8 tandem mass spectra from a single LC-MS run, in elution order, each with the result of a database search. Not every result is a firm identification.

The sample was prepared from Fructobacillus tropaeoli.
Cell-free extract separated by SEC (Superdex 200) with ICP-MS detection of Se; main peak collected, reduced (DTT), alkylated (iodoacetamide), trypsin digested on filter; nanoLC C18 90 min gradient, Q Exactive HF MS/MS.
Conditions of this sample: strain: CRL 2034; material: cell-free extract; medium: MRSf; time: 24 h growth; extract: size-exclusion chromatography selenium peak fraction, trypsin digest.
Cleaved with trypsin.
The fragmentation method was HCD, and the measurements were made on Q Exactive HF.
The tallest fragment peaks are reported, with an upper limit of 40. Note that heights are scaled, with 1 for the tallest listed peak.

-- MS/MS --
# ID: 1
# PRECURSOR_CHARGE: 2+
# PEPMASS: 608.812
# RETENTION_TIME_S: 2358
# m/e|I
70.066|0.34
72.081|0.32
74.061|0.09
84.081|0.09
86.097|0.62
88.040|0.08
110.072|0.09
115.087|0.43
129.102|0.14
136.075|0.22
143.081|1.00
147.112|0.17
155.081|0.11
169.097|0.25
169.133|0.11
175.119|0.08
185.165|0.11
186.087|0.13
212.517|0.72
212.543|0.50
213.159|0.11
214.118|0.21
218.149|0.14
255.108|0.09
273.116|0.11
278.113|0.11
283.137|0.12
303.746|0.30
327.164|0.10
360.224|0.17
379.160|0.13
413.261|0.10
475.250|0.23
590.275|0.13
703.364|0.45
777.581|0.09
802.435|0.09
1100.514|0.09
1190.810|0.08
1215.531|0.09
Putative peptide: AAANSVIDDAAAK 99%
Neutral mass: 1215.609 Da
Interpreted peaks: 143.081 b(2); 86.097 imm(L/I); 703.364 y(7); 115.087 a(2); 72.081 imm(V); 475.250 y(5); 214.118 b(3); 147.112 y(1); 360.224 y(4); 129.102 y(1)-H2O; 218.149 y(2); 590.275 y(6); 186.087 int AN; 273.116 int ANS; 213.159 int VI; 185.165 int VI-CO; 84.081 imm(K-NH3); 802.435 y(8); 255.108 int ANS-H2O; 88.040 imm(D)

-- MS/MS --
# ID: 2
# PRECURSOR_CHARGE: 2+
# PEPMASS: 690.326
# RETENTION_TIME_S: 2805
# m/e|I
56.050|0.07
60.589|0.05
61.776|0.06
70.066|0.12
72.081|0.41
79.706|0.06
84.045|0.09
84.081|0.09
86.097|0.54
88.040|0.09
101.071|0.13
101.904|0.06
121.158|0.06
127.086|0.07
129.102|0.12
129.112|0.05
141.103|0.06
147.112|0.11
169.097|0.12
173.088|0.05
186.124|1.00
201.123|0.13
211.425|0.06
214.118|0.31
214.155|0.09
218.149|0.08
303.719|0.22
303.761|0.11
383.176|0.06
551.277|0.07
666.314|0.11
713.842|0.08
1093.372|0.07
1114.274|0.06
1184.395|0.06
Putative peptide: NVGTDNIDFDAAK 90%
Neutral mass: 1378.637 Da
Interpreted peaks: 186.124 a(2); 86.097 imm(L/I); 72.081 imm(V); 214.118 b(2); 201.123 y(2)-NH3; 129.102 y(1)-H2O; 666.314 y(6); 147.112 y(1); 84.081 imm(K-NH3); 88.040 imm(D); 218.149 y(2); 551.277 y(5)

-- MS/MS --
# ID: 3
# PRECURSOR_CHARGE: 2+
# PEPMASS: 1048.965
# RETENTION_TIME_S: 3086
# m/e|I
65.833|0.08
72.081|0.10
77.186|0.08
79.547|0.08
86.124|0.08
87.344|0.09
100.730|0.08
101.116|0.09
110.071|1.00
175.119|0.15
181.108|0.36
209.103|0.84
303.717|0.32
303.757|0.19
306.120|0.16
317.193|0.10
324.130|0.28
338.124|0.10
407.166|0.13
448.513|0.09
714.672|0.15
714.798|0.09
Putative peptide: HADTFYGDDDVESVASAAAR 60%
Neutral mass: 2095.915 Da
Interpreted peaks: 110.071 imm(H); 209.103 b(2); 181.108 a(2); 324.130 b(3); 306.120 b(3)-H2O; 175.119 y(1); 407.166 b(4)-H2O; 72.081 imm(V); 317.193 y(3)

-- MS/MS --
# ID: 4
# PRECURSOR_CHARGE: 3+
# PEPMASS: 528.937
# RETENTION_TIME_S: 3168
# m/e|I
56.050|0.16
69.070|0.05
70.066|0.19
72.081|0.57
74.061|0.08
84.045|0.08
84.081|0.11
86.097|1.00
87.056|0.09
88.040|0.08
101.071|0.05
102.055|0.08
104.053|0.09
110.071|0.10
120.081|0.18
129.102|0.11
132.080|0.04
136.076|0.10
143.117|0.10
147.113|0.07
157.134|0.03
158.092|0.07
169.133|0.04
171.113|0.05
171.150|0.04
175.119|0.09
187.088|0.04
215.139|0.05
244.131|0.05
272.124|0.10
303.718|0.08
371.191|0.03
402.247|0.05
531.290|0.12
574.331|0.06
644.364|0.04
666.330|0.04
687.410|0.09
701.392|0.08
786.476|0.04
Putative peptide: LMHGLNM[Oxidation]AGIELNR 85%
Neutral mass: 1583.789 Da
Interpreted peaks: 86.097 imm(L/I); 531.290 y(4); 110.071 imm(H); 104.053 imm(M); 175.119 y(1); 87.056 imm(N); 701.392 y(6); 84.045 imm(E-H2O); 102.055 imm(E); 158.092 y(1)-NH3; 402.247 y(3); 644.364 y(5); 666.330 b(6)
Probably co-isolated: DGVVLVNVSR/2 at m/z 529.30, with 272.124 b(3); 371.191 b(4); 574.331 y(5); 687.410 y(6); 786.476 y(7)

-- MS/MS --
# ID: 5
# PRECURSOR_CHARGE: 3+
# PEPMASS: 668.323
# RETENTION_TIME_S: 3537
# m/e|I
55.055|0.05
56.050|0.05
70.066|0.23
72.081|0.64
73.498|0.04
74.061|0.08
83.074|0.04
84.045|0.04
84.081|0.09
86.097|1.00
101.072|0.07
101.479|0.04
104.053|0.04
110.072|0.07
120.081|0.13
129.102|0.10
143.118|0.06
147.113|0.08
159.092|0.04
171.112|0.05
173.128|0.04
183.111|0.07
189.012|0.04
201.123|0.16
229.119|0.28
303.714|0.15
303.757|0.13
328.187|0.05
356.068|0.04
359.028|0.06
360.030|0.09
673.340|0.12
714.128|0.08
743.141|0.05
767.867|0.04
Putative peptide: LDVEVADTIGMADPTHYR 60%
Neutral mass: 2001.947 Da
Interpreted peaks: 86.097 imm(L/I); 72.081 imm(V); 229.119 b(2); 70.066 imm(P); 201.123 a(2); 673.340 y(5); 74.061 imm(T); 110.072 imm(H); 143.118 int VA-CO; 171.112 int VA; 328.187 b(3); 84.045 imm(E-H2O); 104.053 imm(M)

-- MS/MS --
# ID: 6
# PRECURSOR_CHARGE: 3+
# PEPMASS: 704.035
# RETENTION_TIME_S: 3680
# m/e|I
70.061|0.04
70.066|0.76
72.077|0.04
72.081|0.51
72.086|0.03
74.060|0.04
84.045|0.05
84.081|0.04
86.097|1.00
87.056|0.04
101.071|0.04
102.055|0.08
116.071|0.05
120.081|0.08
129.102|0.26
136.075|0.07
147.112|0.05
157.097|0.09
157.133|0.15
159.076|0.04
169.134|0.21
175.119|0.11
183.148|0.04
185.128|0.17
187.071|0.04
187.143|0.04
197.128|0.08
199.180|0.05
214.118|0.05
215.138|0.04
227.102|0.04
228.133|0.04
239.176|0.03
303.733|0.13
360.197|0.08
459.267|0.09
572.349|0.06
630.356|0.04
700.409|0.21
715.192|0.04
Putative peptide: IAVYTHDADLDPVGALVGQR 90%
Neutral mass: 2109.083 Da
Interpreted peaks: 86.097 imm(L/I); 70.066 imm(P); 72.081 imm(V); 129.102 int VG-CO; 700.409 y(7); 169.134 int PV-CO; 185.128 b(2); 157.133 a(2); 175.119 y(1); 459.267 y(4); 157.097 int VG; 197.128 int PV; 360.197 y(3); 136.075 imm(Y); 572.349 y(5); 84.045 imm(Q-NH3); 101.071 imm(Q); 159.076 int DA-CO; 228.133 int VGA; 74.060 imm(T); 187.071 int DA

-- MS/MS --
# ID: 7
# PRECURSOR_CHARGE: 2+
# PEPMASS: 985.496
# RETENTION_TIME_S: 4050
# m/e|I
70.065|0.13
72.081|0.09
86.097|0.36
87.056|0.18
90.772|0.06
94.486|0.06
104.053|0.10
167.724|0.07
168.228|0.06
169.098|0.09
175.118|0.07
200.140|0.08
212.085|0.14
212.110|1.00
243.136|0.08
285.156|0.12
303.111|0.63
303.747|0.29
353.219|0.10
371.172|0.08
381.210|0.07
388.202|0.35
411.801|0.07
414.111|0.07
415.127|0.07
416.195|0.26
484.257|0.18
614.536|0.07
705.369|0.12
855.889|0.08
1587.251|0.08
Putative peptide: MGNLIEYPAIYPNFTAR 90%
Neutral mass: 1968.977 Da
Interpreted peaks: 303.111 b(3); 86.097 imm(L/I); 388.202 a(4); 416.195 b(4); 87.056 imm(N); 70.065 imm(P); 285.156 int GNL; 705.369 y(6); 104.053 imm(M); 175.118 y(1)

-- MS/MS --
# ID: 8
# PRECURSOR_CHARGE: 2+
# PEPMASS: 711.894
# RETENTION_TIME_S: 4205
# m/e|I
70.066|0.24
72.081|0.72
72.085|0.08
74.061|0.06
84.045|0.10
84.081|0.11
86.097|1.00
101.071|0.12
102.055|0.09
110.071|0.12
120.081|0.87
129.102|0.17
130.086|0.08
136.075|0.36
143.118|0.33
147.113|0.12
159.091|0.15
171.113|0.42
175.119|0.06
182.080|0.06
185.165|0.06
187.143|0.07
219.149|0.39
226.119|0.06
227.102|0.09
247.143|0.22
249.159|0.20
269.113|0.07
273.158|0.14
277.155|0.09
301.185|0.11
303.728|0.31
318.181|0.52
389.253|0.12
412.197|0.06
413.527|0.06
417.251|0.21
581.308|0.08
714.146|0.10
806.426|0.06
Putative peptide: AVFVISPQWFTK 99%
Neutral mass: 1421.773 Da
Interpreted peaks: 86.097 imm(L/I); 120.081 imm(F); 72.081 imm(V); 318.181 b(3); 171.113 b(2); 219.149 int VF-CO; 143.118 a(2); 70.066 imm(P); 247.143 int VF; 417.251 b(4); 129.102 y(1)-H2O; 159.091 imm(W); 147.113 y(1); 101.071 imm(Q); 389.253 a(4); 84.081 imm(K-NH3); 84.045 imm(Q-NH3); 130.086 y(1)-NH3; 581.308 y(4); 226.119 int PQ; 806.426 y(6); 412.197 int PQW; 74.061 imm(T)